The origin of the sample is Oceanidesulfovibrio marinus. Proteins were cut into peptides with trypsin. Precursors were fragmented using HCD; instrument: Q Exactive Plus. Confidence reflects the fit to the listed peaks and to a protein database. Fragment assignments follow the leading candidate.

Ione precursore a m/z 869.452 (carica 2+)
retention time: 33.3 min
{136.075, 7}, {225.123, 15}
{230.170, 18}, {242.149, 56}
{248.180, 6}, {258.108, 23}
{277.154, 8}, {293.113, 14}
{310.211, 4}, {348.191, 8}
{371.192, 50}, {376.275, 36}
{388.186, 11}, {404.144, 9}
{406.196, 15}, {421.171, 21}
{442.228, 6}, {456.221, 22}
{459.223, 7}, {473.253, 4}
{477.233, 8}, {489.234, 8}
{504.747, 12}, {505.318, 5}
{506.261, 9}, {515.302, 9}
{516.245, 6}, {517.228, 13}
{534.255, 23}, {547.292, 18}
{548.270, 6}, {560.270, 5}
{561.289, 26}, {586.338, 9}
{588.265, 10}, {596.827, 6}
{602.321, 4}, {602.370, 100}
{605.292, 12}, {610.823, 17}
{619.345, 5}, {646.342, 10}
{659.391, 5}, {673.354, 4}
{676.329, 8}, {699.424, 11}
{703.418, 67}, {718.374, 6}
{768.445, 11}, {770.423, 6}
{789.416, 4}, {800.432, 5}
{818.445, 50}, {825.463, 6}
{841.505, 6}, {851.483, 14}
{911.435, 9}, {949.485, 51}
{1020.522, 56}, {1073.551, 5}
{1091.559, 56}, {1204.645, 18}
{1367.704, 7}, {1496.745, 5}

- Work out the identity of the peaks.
  136.075 -> immonium Y, 225.123 -> b2-NH3, 230.170 -> tag ion, 242.149 -> b2, 258.108 -> internal-QE, 277.154 -> internal-YL, 293.113 -> internal-EY, 348.191 -> internal-YLA, 371.192 -> b3, 376.275 -> y1, 388.186 -> internal-EYL-H2O, 406.196 -> internal-EYL, 421.171 -> internal-QEY, 477.233 -> internal-EYLA, 505.318 -> y2, 506.261 -> a4, 516.245 -> b4-H2O, 517.228 -> b4-NH3, 534.255 -> b4, 602.370 -> y3, 703.418 -> y4, 718.374 -> b6, 789.416 -> b7, 800.432 -> y5-H2O, 818.445 -> y5, 949.485 -> y6, 1020.522 -> y7, 1073.551 -> y8-H2O, 1091.559 -> y8, 1204.645 -> y9, 1367.704 -> y10, 1496.745 -> y11

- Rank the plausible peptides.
  IQEYLAAMDTPEK[TMT6plex]
Confidence in the match: near certain